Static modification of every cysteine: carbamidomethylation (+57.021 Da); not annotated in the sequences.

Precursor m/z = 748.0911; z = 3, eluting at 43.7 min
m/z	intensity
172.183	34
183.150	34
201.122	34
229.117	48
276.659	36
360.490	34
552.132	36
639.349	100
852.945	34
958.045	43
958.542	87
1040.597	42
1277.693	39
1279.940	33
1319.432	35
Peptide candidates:
1. DLVPILAKDPHKQEEIIQR (weak, 60%)
2. other (weak, 40%)
Interpreted peaks: 201.122 a2 | 229.117 b2 | 639.349 y10^2+ | 958.045 y16^2+ | 958.542 y16^2+ M+1 | 1277.693 y10

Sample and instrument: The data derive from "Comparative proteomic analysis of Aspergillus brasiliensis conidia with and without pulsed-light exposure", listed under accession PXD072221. Material from Aspergillus brasiliensis CBS 101740 was analysed. Experimental condition: strain: CBS 101740; material: conidia; treatment: untreated control; dose: 0 J/cm2. The sample was digested using trypsin. Instrument: Q Exactive HF.